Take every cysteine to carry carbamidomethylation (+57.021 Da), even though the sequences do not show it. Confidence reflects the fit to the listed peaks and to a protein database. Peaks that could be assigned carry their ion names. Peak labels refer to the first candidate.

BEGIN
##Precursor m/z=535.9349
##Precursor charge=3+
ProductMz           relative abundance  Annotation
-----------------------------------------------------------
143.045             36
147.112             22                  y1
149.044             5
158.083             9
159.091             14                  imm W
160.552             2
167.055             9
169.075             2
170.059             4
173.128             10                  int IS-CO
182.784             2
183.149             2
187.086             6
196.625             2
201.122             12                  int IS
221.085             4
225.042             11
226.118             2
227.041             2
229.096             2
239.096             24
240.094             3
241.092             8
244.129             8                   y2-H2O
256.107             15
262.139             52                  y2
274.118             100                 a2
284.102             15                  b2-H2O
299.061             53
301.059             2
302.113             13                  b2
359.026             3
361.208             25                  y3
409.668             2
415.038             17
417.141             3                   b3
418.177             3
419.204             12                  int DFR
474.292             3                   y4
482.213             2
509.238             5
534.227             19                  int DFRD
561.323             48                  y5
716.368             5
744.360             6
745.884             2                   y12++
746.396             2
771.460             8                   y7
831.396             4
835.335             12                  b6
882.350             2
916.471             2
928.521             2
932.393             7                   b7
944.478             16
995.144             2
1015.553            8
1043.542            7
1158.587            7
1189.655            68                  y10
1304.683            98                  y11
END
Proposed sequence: N(deam)WDFRDPISLVDK - 0.98
Modified residues: deamidation on N1; Chemical formula: C73H108N18O23; Error: -0.4 ppm; Bonds covered: 10 of 12; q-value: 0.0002; From protein: Serine/threonine-protein phosphatase Pgam5, mitochondrial (pgam-5, Q09422); Position in protein: 59-71

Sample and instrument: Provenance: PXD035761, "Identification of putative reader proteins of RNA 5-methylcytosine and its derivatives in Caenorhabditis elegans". Sample from Caenorhabditis elegans. Sample conditions: material: whole worm lysate, RNA bait pulldown; time: gravid adult; medium: NGM plates with E. coli HB101. The digest was prepared with trypsin. Acquired on Q Exactive. Peaks come from MaxQuant's processed lists, in which most multiply charged fragments are given as 1+.